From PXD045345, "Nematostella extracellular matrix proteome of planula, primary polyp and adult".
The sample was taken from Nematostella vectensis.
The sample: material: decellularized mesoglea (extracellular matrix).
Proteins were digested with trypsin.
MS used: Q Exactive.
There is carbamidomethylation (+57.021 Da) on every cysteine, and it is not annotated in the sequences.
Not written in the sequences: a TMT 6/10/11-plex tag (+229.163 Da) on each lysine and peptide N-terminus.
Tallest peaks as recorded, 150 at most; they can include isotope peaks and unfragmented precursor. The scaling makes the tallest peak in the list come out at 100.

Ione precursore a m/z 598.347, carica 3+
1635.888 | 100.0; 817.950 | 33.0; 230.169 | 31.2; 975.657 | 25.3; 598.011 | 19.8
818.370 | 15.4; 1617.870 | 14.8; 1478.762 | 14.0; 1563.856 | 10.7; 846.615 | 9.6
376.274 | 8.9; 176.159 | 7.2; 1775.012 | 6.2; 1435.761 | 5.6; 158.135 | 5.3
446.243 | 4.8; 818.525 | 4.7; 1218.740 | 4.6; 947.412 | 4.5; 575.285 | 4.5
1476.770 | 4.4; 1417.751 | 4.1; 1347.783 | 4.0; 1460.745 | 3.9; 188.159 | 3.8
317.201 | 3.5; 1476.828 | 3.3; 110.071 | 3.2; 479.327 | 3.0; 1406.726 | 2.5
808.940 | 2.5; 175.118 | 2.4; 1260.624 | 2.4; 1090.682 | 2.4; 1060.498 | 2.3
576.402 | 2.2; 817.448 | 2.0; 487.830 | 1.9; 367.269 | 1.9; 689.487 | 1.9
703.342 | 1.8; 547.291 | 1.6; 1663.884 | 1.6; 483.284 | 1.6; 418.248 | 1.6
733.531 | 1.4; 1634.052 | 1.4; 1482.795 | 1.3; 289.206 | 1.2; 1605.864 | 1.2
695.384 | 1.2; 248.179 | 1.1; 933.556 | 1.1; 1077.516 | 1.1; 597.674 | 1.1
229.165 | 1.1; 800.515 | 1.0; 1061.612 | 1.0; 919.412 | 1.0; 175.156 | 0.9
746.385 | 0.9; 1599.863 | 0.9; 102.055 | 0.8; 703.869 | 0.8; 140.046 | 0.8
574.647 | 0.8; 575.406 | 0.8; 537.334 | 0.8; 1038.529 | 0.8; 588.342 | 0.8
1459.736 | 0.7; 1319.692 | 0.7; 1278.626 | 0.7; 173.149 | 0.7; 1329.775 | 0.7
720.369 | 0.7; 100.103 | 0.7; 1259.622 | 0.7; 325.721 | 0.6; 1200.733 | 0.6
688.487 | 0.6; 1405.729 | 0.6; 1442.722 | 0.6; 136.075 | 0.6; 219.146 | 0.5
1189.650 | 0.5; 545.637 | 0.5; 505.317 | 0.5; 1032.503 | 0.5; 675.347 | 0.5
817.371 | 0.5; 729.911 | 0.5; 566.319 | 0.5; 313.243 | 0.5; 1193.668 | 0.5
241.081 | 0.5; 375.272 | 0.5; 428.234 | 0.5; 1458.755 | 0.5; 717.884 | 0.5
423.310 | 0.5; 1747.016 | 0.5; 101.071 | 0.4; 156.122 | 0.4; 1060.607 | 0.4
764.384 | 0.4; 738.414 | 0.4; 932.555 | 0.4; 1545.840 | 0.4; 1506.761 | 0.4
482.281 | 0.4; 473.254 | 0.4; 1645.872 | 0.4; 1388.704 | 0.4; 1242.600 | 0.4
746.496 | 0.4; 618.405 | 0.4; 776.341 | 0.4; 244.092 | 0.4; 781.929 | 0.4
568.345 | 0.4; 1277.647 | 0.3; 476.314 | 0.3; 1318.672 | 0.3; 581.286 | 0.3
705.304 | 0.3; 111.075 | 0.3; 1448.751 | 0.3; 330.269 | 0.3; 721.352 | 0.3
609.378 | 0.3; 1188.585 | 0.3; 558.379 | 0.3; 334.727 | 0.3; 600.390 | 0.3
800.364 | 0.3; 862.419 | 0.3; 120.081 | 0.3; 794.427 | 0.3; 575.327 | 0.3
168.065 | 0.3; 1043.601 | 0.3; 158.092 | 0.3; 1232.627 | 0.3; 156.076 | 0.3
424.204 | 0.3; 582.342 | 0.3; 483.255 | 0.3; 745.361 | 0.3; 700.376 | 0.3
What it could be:
  SEEQDELKK (99%)
PTMs: only the fixed ones
Calculated monoisotopic mass: 1792.0187 Da
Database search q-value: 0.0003
Precursor neutral mass: 1792.019 Da
Peak annotations: 101.071 = immonium Q | 102.055 = immonium E | 230.169 = whole tag | 289.206 = a1 | 317.201 = b1 | 367.269 = y2^2 | 376.274 = y1 | 418.248 = a2 | 428.234 = b2-H2O | 446.243 = b2 | 479.327 = y4-H2O^2 | 537.334 = y5-NH3^2 | 547.291 = a3 | 575.285 = b3 | 600.390 = int. ELK | 675.347 = a4 | 700.376 = b8-H2O^2 | 703.342 = b4 | 729.911 = y8-H2O^2 | 733.531 = y2 | 800.364 = b5-H2O | 818.370 = b5 | 846.615 = y3 | 919.412 = a6 | 947.412 = b6 | 975.657 = y4 | 1032.503 = a7 | 1060.498 = b7 | 1090.682 = y5 | 1200.733 = y6-H2O | 1218.740 = y6 | 1329.775 = y7-H2O | 1347.783 = y7 | 1417.751 = b8 | 1476.828 = y8